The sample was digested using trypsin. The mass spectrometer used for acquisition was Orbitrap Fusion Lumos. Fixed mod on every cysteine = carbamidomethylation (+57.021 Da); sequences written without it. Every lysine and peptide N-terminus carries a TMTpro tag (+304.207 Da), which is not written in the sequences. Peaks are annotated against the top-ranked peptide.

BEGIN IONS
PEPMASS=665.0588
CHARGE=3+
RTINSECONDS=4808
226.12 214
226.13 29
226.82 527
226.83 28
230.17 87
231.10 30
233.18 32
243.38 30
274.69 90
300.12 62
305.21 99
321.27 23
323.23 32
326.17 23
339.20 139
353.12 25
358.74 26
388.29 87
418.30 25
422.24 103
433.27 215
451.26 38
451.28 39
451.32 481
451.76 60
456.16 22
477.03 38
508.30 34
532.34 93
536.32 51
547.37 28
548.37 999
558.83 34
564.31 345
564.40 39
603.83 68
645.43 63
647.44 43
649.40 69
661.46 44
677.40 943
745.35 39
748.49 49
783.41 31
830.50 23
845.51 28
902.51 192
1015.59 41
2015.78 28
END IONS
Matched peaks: y(1) +K = 451.32 | y(2) +P = 548.37 | y(2)^2 = 274.69 | y(3) +L = 661.46 | y(4) +S = 748.49 | b(1) +Q = 433.27 | b(2) +M = 564.31 | b(3) +L = 677.40 | b(5) +PQ = 902.51 | b(6) +L = 1015.59 | a(2) = 536.32 | a(3) = 649.40 | internal PQ = 226.12 | internal TE = 231.10 | internal LPQ = 339.20 | tag ion = 305.21
Interpretation: QMLPQLTESLPK
Certainty: 99%
Could also be: none in contention
Modifications: only the fixed ones
Calculated mass: 1992.1575 Da
Share of listed intensity explained: 68%
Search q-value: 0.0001
Precursor neutral mass: 1992.155 Da